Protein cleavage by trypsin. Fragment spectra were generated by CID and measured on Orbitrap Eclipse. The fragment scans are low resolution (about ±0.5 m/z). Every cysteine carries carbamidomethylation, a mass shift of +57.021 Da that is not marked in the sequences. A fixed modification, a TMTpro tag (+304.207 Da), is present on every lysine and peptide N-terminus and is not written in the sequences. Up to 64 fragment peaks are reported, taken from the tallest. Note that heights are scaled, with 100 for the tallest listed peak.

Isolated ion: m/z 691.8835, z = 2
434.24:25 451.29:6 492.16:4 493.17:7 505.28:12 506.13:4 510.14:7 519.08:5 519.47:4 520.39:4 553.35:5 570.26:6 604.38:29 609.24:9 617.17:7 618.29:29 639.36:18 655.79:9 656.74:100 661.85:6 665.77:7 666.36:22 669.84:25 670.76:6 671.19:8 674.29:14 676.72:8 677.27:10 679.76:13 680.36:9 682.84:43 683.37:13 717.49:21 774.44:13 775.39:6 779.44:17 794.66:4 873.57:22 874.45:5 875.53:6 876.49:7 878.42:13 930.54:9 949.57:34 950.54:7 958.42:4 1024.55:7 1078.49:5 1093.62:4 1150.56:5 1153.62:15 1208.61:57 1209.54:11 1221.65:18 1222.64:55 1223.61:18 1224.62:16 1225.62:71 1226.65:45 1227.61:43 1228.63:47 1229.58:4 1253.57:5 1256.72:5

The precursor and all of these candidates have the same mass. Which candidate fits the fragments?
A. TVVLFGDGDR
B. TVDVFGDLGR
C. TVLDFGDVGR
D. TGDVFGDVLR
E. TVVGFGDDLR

A, i.e. TVVLFGDGDR. Matches among the b and y ions: 9 for A, 3 for B, 4 for C, 2 for D and 6 for E.

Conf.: 98%
Peak assignments: 1208.61 is b9 | 682.84 is precursor-H2O²⁺ | 604.38 is b3 | 666.36 is y6 | 717.49 is b4 | 779.44 is y7 | 878.42 is y8 | 505.28 is b2 | 1209.54 is b9+i | 1093.62 is b8 | 506.13 is b2+i